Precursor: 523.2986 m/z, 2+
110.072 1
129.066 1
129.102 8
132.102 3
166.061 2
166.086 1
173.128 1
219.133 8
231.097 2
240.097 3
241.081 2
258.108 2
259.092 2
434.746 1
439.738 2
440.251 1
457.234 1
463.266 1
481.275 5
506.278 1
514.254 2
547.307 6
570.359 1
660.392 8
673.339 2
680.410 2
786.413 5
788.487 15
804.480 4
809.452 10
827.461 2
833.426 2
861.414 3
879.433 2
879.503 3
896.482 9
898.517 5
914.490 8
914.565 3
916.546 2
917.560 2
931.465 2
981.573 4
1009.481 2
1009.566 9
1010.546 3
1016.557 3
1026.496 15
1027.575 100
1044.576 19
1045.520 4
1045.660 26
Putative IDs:
1. EQKLKAESL: 0.99
Modifications: none
Elemental formula: C45H80N12O16
Error: +1.1 ppm
Cleavages seen: 6 of 8
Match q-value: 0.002
Protein: Citron Rho-interacting kinase (CIT, O14578)
Position in protein: 1109-1117
Taxon: Homo sapiens
Residues whose order the peaks leave open: K5-E7
Fragment matches: {"y1": 132.102, "y2": 219.133, "b2-H2O": 240.097, "b2-NH3": 241.081, "b2": 258.108, "b4-H2O": 481.275, "y5": 547.307, "y6": 660.392, "b6-H2O": 680.410, "y7": 788.487, "b7-H2O": 809.452, "b7": 827.461, "b8-H2O": 896.482, "b8": 914.490, "y8": 916.546}

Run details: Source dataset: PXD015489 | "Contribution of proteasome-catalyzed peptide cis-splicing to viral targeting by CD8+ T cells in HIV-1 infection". Sample: Homo sapiens. The study asks whether proteasome-catalyzed peptide cis-splicing generates HLA class I-bound HIV-1 epitopes on infected cells. HLA-I peptides were immunoprecipitated from HIV-1-infected and uninfected human cell lines (C8166 T cells and CD4.221 single HLA allele transfectants) and sequenced de novo by LC-MS/MS to find spliced viral peptides. Cells lysed, HLA-I complexes immunoprecipitated with W6/32, peptides acid-eluted, RP-HPLC fractionated (odd/even pools without beta2-microglobulin), label-free LC-MS/MS on Orbitrap Fusion Lumos with de novo sequencing. Experimental condition: strain: C8166; material: T cell line cells; treatment: HIV-1 IIIB infection; extract: HLA class I-bound peptides (W6/32 immunoprecipitation). A protease was not used on the sample before the peptides were measured. Recorded on Orbitrap Fusion Lumos.